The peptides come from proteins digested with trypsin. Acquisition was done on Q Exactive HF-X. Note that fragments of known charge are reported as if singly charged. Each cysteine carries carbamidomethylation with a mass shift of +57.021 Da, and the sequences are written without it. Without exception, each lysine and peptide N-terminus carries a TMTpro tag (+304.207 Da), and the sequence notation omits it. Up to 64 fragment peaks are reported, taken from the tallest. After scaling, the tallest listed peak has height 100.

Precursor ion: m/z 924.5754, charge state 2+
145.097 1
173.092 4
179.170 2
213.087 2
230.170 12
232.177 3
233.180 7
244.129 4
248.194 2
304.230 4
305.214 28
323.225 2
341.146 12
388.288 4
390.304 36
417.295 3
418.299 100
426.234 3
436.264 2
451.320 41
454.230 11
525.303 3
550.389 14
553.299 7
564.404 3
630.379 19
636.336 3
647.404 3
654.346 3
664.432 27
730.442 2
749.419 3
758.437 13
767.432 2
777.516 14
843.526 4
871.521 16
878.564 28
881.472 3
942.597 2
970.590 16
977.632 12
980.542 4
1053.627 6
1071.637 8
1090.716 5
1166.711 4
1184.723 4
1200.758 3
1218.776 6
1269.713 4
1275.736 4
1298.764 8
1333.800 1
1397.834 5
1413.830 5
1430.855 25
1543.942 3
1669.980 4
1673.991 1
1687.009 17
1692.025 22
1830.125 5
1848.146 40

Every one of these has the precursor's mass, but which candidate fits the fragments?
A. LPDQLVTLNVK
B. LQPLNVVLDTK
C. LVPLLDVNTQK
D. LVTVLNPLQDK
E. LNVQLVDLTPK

LPDQLVTLNVK, listed as A.

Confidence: 0.99
Ion assignments: internal PD at 213.087; whole tag at 305.214; internal PDQ at 341.146; a1 at 390.304; b1 at 418.299; y1 at 451.320; internal PDQL at 454.230; y2 at 550.389; internal PDQLV at 553.299; b3 at 630.379; y3-NH3 at 647.404; internal PDQLVT at 654.346; y3 at 664.432; a4 at 730.442; b4 at 758.437; y4 at 777.516; a5 at 843.526; b5 at 871.521; y5 at 878.564; a6 at 942.597; b6 at 970.590; y6 at 977.632; b7-H2O at 1053.627; b7 at 1071.637; y7 at 1090.716; b8-H2O at 1166.711; b8 at 1184.723; y8-H2O at 1200.758; y8 at 1218.776; b9 at 1298.764; y9 at 1333.800; b10 at 1397.834; y10-NH3 at 1413.830; y10 at 1430.855; p at 1848.146